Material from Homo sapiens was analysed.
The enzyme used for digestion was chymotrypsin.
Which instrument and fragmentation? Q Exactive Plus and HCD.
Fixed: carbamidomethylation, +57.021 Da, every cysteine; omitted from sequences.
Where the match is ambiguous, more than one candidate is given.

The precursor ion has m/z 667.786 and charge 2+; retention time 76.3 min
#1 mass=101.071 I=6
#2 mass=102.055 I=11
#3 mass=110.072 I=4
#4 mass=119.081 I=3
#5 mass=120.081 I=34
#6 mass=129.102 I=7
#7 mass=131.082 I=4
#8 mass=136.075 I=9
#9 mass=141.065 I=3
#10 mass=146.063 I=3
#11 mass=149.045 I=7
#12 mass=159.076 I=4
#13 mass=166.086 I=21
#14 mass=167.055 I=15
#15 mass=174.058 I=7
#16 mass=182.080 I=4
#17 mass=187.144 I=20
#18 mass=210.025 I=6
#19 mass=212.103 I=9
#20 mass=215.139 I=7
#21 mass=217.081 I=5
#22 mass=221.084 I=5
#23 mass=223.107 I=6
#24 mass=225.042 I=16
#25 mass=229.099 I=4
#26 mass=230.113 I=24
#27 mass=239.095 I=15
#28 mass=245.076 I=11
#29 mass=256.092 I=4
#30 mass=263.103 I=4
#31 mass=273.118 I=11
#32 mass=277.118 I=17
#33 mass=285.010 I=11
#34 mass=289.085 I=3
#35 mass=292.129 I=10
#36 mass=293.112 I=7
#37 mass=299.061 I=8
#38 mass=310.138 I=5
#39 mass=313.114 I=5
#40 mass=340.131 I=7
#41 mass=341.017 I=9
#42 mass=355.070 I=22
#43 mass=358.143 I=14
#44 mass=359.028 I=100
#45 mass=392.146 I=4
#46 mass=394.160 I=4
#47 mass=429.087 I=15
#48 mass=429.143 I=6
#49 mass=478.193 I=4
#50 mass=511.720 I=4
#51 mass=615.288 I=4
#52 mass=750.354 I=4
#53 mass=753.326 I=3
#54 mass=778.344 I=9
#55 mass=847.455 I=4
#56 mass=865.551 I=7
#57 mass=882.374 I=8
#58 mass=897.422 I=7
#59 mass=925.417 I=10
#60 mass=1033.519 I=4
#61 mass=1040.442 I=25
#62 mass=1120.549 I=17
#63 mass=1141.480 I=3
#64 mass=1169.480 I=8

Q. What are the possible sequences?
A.
1. GTEGRGGYFDEF (prob. 0.99)

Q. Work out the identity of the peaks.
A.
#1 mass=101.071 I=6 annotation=unknown
#2 mass=102.055 I=11 annotation=imm E
#3 mass=110.072 I=4 annotation=unknown
#4 mass=119.081 I=3 annotation=unknown
#5 mass=120.081 I=34 annotation=imm F
#6 mass=129.102 I=7 annotation=unknown
#7 mass=131.082 I=4 annotation=a2
#8 mass=136.075 I=9 annotation=imm Y
#9 mass=141.065 I=3 annotation=b2-H2O
#10 mass=146.063 I=3 annotation=unknown
#11 mass=149.045 I=7 annotation=unknown
#12 mass=159.076 I=4 annotation=b2
#13 mass=166.086 I=21 annotation=y1
#14 mass=167.055 I=15 annotation=unknown
#15 mass=174.058 I=7 annotation=unknown
#16 mass=182.080 I=4 annotation=unknown
#17 mass=187.144 I=20 annotation=unknown
#18 mass=210.025 I=6 annotation=unknown
#19 mass=212.103 I=9 annotation=unknown
#20 mass=215.139 I=7 annotation=unknown
#21 mass=217.081 I=5 annotation=unknown
#22 mass=221.084 I=5 annotation=unknown
#23 mass=223.107 I=6 annotation=unknown
#24 mass=225.042 I=16 annotation=unknown
#25 mass=229.099 I=4 annotation=unknown
#26 mass=230.113 I=24 annotation=unknown
#27 mass=239.095 I=15 annotation=unknown
#28 mass=245.076 I=11 annotation=unknown
#29 mass=256.092 I=4 annotation=unknown
#30 mass=263.103 I=4 annotation=unknown
#31 mass=273.118 I=11 annotation=unknown
#32 mass=277.118 I=17 annotation=y2-H2O
#33 mass=285.010 I=11 annotation=unknown
#34 mass=289.085 I=3 annotation=unknown
#35 mass=292.129 I=10 annotation=unknown
#36 mass=293.112 I=7 annotation=unknown
#37 mass=299.061 I=8 annotation=unknown
#38 mass=310.138 I=5 annotation=unknown
#39 mass=313.114 I=5 annotation=unknown
#40 mass=340.131 I=7 annotation=unknown
#41 mass=341.017 I=9 annotation=unknown
#42 mass=355.070 I=22 annotation=unknown
#43 mass=358.143 I=14 annotation=unknown
#44 mass=359.028 I=100 annotation=unknown
#45 mass=392.146 I=4 annotation=y3-H2O
#46 mass=394.160 I=4 annotation=unknown
#47 mass=429.087 I=15 annotation=unknown
#48 mass=429.143 I=6 annotation=unknown
#49 mass=478.193 I=4 annotation=unknown
#50 mass=511.720 I=4 annotation=b10-H2O²⁺
#51 mass=615.288 I=4 annotation=b7
#52 mass=750.354 I=4 annotation=a8
#53 mass=753.326 I=3 annotation=unknown
#54 mass=778.344 I=9 annotation=b8
#55 mass=847.455 I=4 annotation=unknown
#56 mass=865.551 I=7 annotation=unknown
#57 mass=882.374 I=8 annotation=unknown
#58 mass=897.422 I=7 annotation=a9
#59 mass=925.417 I=10 annotation=b9
#60 mass=1033.519 I=4 annotation=unknown
#61 mass=1040.442 I=25 annotation=b10
#62 mass=1120.549 I=17 annotation=unknown
#63 mass=1141.480 I=3 annotation=unknown
#64 mass=1169.480 I=8 annotation=b11

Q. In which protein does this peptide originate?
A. Glucose-6-phosphate 1-dehydrogenase (G6PD, P11413), residues 242 to 253.

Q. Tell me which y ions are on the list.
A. y1.